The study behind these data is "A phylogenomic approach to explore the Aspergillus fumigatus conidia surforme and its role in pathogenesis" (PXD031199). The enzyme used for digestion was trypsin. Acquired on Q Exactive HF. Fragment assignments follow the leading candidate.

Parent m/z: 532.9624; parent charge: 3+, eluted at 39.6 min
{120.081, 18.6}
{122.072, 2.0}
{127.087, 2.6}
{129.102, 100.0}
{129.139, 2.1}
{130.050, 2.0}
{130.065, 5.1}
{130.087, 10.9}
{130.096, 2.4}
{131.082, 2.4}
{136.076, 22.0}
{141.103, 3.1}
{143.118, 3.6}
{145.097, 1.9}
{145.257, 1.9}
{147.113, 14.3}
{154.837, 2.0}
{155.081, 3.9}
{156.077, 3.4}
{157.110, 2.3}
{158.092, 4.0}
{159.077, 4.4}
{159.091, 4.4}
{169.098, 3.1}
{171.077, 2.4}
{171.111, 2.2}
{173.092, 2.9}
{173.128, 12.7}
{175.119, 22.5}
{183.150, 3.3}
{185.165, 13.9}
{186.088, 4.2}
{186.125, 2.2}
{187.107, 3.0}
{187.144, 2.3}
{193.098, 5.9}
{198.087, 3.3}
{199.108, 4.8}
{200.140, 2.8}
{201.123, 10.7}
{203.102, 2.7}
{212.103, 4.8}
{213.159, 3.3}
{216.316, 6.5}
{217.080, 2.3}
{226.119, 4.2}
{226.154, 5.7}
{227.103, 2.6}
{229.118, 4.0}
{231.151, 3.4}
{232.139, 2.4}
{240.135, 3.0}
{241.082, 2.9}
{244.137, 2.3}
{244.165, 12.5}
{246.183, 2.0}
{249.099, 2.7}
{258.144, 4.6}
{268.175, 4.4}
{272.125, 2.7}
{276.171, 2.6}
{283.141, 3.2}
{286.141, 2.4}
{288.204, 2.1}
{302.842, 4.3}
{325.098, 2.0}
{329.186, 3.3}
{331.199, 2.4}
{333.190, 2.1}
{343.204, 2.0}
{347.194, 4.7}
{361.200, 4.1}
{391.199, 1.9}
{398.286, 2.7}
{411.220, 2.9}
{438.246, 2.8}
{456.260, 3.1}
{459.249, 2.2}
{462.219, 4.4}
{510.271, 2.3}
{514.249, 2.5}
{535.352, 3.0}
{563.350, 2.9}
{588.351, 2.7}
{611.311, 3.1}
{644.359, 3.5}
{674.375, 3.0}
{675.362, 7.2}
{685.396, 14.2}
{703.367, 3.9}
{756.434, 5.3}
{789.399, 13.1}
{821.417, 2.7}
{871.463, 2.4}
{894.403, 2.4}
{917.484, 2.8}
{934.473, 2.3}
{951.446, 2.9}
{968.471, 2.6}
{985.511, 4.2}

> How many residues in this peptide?
Residue count: 15.

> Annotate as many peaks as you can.
175.119 is y1+ +R, 588.351 is y5+, 685.396 is y6+ +P, 343.204 is y6++, 756.434 is y7+ +A, 871.463 is y8+ +D, 985.511 is y9+ +N, 213.159 is b2+ +LV, 157.110 is y1-H2O+, 158.092 is y1-NH3+, 968.471 is y9-NH3+, 411.220 is b4-NH3+, 703.367 is b14-NH3++, 185.165 is a2+

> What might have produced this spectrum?
LVQSLANDAPAKVDR [firm, 99%]
Likely also present: FKDIVDAEK [z=2] - 147.113 is y1+, 276.171 is b2+, 347.194 is y3+, 391.199 is b3+, 462.219 is y4+, 674.375 is y6+, 789.399 is y7+